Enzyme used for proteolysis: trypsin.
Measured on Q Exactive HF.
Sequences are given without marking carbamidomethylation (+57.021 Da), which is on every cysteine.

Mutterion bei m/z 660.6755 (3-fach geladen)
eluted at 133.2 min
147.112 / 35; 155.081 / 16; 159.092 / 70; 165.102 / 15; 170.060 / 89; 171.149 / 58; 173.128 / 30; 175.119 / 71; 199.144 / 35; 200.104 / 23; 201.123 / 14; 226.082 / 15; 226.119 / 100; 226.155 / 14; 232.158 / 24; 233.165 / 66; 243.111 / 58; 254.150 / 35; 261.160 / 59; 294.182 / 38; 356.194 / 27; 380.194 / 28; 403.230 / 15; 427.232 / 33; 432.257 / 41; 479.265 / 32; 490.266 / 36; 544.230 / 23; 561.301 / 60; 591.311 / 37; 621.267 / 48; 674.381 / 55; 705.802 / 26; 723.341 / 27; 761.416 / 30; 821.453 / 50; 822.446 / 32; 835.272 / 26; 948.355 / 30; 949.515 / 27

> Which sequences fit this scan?
NQLAIEYAQQFLETVGR (confidence 99%)

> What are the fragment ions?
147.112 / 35 n/a; 155.081 / 16 n/a; 159.092 / 70 n/a; 165.102 / 15 n/a; 170.060 / 89 n/a; 171.149 / 58 n/a; 173.128 / 30 n/a; 175.119 / 71 y1; 199.144 / 35 n/a; 200.104 / 23 n/a; 201.123 / 14 n/a; 226.082 / 15 b2-NH3; 226.119 / 100 n/a; 226.155 / 14 n/a; 232.158 / 24 n/a; 233.165 / 66 n/a; 243.111 / 58 b2; 254.150 / 35 n/a; 261.160 / 59 n/a; 294.182 / 38 n/a; 356.194 / 27 b3; 380.194 / 28 n/a; 403.230 / 15 n/a; 427.232 / 33 b4; 432.257 / 41 y4; 479.265 / 32 n/a; 490.266 / 36 n/a; 544.230 / 23 n/a; 561.301 / 60 y5; 591.311 / 37 n/a; 621.267 / 48 n/a; 674.381 / 55 y6; 705.802 / 26 n/a; 723.341 / 27 n/a; 761.416 / 30 n/a; 821.453 / 50 y7; 822.446 / 32 n/a; 835.272 / 26 n/a; 948.355 / 30 n/a; 949.515 / 27 y8